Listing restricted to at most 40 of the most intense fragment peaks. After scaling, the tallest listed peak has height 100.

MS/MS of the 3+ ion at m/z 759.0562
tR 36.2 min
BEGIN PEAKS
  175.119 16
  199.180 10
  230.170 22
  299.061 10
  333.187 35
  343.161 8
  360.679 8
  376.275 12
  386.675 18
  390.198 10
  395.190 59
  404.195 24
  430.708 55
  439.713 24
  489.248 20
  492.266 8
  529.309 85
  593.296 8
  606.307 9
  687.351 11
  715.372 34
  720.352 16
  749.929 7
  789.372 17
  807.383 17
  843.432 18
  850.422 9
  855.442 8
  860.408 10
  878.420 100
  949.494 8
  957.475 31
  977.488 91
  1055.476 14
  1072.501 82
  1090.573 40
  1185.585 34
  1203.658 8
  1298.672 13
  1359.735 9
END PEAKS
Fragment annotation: 175.119: y1, 333.187: y3, 529.309: y5, 715.372: y7, 843.432: y8, 957.475: y9, 1072.501: y10, 1185.585: y11, 593.296: y11(2+), 1298.672: y12, 492.266: b2, 606.307: b3, 720.352: b4, 807.383: b5, 878.420: b6, 977.488: b7, 1090.573: b8, 1203.658: b9, 1055.476: y10-NH3, 789.372: b5-H2O, 860.408: b6-H2O, 850.422: a6, 949.494: a7, 343.161: LN(+0.98)N internal, 230.170: tag ion
Leading candidate: (+229.16)-FDNNSAVLLN(+0.98)NQGEPVGTR
Confidence: 0.90
Other contenders: (+229.16)-FDNNSAVLLNN(+0.98)QGEPVGTR, 0.05
PTMs: a TMT 6/10/11-plex tag on the N-terminus and deamidation on N10
Molecular formula: C94[13C]4H156N27[15N]O34
Backbone bonds with an ion: 14 of 18

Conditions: The sample was taken from Oceanidesulfovibrio marinus. Recorded for this sample: run type: fraction series; strain: CS1; material: cells. Protein digestion was performed with trypsin. Precursors were fragmented using HCD; instrument: Q Exactive Plus.